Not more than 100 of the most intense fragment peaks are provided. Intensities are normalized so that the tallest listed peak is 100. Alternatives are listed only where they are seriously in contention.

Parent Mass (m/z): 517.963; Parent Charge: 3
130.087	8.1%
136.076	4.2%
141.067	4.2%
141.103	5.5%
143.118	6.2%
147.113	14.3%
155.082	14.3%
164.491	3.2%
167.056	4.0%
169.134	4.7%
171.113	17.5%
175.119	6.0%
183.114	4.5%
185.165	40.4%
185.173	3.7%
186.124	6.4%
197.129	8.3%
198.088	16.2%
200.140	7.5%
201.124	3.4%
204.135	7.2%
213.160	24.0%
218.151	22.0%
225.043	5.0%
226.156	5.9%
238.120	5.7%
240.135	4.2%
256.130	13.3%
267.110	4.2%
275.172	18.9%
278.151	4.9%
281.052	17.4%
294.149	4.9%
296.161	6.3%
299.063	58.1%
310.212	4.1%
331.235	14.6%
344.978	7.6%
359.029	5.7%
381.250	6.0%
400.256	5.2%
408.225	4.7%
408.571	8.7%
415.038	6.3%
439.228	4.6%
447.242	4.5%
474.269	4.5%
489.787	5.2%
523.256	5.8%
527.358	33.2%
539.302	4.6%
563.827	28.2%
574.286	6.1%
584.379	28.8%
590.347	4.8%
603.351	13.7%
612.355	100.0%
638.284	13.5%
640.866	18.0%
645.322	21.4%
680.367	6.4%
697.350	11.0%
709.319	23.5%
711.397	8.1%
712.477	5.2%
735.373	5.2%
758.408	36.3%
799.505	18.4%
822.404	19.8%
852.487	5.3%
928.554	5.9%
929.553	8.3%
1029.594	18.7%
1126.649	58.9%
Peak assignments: 147.113: y1, 218.151: y2, 331.235: y3, 527.358: y5, 712.477: y6, 799.505: y7, 400.256: y7(2+), 928.554: y8, 1029.594: y9, 1126.649: y10, 563.827: y10(2+), 612.355: y11(2+), 640.866: y12(2+), 171.113: b2, 130.087: y1-17, 200.140: y2-18, 201.124: y2-17, 603.351: y11-18(2+), 408.225: b5-18, 735.373: b8-18, 822.404: b9-18, 143.118: a2, 155.082: int GP, 169.134: int PV-28, 185.165: int VI-28, 197.129: int PV, 213.160: int VI, 238.120: int TGP-18, 256.130: int TGP, 278.151: int PPT-18, 296.161: int PPT, 310.212: int PVI, 381.250: int PVIA, 697.350: int PPTESK[Carbamidomethyl]
Proposed sequence: IGTGPPTESK[Carbamidomethyl]PVIAK, probability 0.70

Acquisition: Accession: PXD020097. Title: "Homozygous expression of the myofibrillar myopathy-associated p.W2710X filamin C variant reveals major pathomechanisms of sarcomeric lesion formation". Source species: Mus musculus. Digestion was done with trypsin. The experiment used Q Exactive as its mass spectrometer.